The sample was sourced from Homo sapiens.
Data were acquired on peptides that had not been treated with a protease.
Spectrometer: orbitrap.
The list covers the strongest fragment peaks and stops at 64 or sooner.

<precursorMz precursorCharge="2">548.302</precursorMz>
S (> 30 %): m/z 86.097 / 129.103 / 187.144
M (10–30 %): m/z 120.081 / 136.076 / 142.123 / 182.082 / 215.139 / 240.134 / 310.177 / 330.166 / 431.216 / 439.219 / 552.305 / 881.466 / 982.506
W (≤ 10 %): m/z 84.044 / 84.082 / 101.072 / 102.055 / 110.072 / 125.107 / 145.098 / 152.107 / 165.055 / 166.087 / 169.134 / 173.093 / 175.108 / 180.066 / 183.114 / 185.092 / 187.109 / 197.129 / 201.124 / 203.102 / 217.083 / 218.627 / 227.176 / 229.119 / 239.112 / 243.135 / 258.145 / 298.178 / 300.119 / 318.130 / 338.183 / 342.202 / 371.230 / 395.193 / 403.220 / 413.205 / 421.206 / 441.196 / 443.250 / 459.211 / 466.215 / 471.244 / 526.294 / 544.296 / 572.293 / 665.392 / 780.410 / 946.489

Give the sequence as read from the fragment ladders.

In neutral form, the 2+ precursor at m/z 548.302 has a mass of 1094.589 Da.

For the y series, read from the C-terminus and start from water plus a proton (19.018):
y1 182.082: +163.064 = Y
y2 310.177: +128.095 = K
y3 439.219: +129.042 = E
y4 552.305: +113.086 = L/I
y5 665.392: +113.087 = L/I
y6 780.410: +115.018 = D
y7 881.466: +101.056 = T
y8 982.506: +101.040 = T
What is left from the last y ion to MH+: 113.09 = L/I

b ladder, read from the N-terminal end, beginning with a proton (1.007):
b2 215.139: +214.132 = a gap (could be L/I + T, in either order)
b4 431.216: +216.077 = a gap (could be C + L/I, or D + T, or E + S, in either order)
b5 544.296: +113.080 = L/I

The sequence assigned to this spectrum is LTTDIIEKY, and its computed mass is 1094.586 Da. The steps do not tell L from I, so the letters chosen there are not shown by the ladders.

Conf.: near certain
Matched peaks: immonium E-H2O = 84.044; immonium K-NH3 = 84.082; immonium L/I = 86.097; immonium E = 102.055; immonium Y = 136.076; int. TT-CO = 175.108; y1 = 182.082; int. TT-H2O = 185.092; a2 = 187.144; b2-H2O = 197.129; int. DI-CO = 201.124; int. TT = 203.102; b2 = 215.139; int. TD = 217.083; int. II = 227.176; int. DI = 229.119; int. EK-H2O = 240.134; int. IE = 243.135; int. EK = 258.145; b3-H2O = 298.178; int. TTD-H2O = 300.119; y2 = 310.177; int. TTD = 318.130; int. TDI = 330.166; int. DII = 342.202; int. IEK = 371.230; a4 = 403.220; b4-H2O = 413.205; y3-H2O = 421.206; b4 = 431.216; y3 = 439.219; int. TDII = 443.250; int. DIIE = 471.244; b5-H2O = 526.294; b5 = 544.296; y4 = 552.305; y5 = 665.392; y6 = 780.410; y7 = 881.466; y8 = 982.506